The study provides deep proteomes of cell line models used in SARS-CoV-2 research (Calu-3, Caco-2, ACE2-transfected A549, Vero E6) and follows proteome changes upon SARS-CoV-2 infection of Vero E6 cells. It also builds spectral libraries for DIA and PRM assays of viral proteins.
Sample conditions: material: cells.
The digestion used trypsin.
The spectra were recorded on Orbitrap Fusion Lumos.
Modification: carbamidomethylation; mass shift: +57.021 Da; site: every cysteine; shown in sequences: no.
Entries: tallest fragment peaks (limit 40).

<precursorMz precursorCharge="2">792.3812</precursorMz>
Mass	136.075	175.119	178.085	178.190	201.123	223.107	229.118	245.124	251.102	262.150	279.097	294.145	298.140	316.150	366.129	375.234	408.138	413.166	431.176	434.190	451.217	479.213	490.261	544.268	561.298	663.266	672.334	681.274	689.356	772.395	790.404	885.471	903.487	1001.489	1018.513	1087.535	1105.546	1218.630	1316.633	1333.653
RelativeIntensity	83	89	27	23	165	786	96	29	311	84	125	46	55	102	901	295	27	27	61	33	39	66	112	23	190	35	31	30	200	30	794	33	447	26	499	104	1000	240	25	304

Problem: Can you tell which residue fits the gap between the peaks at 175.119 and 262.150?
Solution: Between the peaks lies a gap of 87.031, matching serine (S), for which the residue mass is 87.032.

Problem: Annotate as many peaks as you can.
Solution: 1105.546 y10, 366.129 b3, 790.404 y7, 223.107 a2, 1018.513 y9, 903.487 y8, 251.102 b2, 1333.653 y12, 375.234 y3, 1218.630 y11, 689.356 y6, 561.298 y5, 201.123 internal LS, 279.097 internal YD, 490.261 y4, 1087.535 y10-H2O, 316.150 internal DLS, 229.118 internal DL, 175.119 y1, 262.150 y2, 136.075 Imm-Y, 479.213 b4, 431.176 internal DLSD, 298.140 internal DLS-H2O, 451.217 a4, 663.266 b6-H2O, 885.471 y8-H2O, 672.334 y6-NH3, 681.274 b6, 772.395 y7-H2O, 245.124 y2-NH3, 1001.489 y9-NH3, 1316.633 y12-NH3, 544.268 y5-NH3

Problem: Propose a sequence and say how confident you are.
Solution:
1) SYDLSDITQADLSR (confidence 0.99)

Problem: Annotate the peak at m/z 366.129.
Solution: What appears at m/z 366.129 is b3, namely the first 3 residues (SYD), charge 1+.

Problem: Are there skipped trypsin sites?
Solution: Missed cleavages: none.

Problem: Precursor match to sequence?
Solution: Against the calculated m/z of 792.3810, the error is +0.2 ppm.